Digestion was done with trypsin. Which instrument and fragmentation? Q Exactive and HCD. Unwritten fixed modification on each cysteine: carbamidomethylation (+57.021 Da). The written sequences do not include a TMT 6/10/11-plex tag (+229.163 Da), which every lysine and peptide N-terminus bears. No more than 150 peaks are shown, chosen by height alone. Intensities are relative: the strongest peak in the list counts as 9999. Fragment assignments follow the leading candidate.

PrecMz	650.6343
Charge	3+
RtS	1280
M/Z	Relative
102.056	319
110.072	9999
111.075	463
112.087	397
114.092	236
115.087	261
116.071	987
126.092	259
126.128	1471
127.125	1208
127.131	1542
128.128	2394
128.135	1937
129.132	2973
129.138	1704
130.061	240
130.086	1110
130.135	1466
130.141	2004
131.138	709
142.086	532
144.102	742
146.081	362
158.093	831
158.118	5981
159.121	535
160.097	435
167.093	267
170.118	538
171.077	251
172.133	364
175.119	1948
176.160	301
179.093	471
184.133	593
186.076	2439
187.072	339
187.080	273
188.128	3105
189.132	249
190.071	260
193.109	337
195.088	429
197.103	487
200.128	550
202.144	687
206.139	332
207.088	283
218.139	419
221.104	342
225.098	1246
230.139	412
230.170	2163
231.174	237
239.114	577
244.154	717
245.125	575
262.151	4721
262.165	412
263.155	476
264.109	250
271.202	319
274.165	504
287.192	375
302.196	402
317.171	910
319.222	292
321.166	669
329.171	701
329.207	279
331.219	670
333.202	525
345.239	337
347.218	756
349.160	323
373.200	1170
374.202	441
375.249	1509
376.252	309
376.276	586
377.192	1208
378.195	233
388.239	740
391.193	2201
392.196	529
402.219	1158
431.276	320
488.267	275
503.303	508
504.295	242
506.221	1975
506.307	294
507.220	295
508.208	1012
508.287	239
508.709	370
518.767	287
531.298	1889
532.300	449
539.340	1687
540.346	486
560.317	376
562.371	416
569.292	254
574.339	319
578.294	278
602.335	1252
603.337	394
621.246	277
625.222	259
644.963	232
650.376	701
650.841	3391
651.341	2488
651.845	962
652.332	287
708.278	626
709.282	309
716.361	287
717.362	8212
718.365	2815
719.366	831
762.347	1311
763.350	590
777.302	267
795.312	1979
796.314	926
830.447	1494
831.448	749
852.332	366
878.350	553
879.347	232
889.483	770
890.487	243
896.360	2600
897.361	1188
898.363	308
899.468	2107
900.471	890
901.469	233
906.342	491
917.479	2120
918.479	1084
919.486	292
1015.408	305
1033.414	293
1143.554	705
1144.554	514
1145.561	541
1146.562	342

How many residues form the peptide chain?
Number of residues: 16.

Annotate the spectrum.
y1 175.119, y2 262.151, y3 391.193, y4 506.221, y5 621.246, y6 708.278, y7 795.312, y8 896.360, y9 1033.414, b1 331.219, b2 388.239, b3 531.298, b4 602.335, b5 717.362, b6 830.447, b7 917.479, b9++ 578.294, y1-NH3 158.093, y2-NH3 245.125, y7-H2O 777.302, y8-H2O 878.350, y9-H2O 1015.408, y9-H2O++ 508.208, b7-H2O 899.468, b8-H2O++ 518.767, b9-H2O++ 569.292, a3 503.303, a4 574.339, a7 889.483, parent-NH3+++ 644.963, internal-AD 187.072, internal-SH-CO 197.103, internal-SH-H2O 207.088, internal-HT-H2O 221.104, internal-SH 225.098, internal-HT 239.114, imm(E) 102.056, imm(H) 110.072, imm(R-NH3) 112.087, tag ion 230.170, tag reporter 126.128, tag reporter 127.125, tag reporter 127.131, tag reporter 128.128, tag reporter 128.135, tag reporter 129.132, tag reporter 129.138, tag reporter 130.135, tag reporter 130.141, tag reporter 131.138, imm(H) 13C 111.075, tag ion 13C 231.174, y2 13C 263.155, y3 13C 392.196, y4 13C 507.220, y9-H2O++ 13C 508.709, b3 13C 532.300, b4 13C 603.337, y6 13C 709.282, b5 13C 718.365, b5 13C2 719.366, y7 13C 796.314, b6 13C 831.448, y8-H2O 13C 879.347, a7 13C 890.487, y8 13C 897.361, y8 13C2 898.363, b7-H2O 13C 900.471, b7-H2O 13C2 901.469, b7 13C 918.479, b7 13C2 919.486

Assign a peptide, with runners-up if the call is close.
TGE[+14.0157]ADLSHTSSDDESR
Probability correct: 90%

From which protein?
Obscurin (Obscn, A2AAJ9), residues 5744 to 5759.

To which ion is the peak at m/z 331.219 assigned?
The identity of the m/z 331.219 peak is b1: the first residue (T), charge 1+.

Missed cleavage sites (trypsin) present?
None.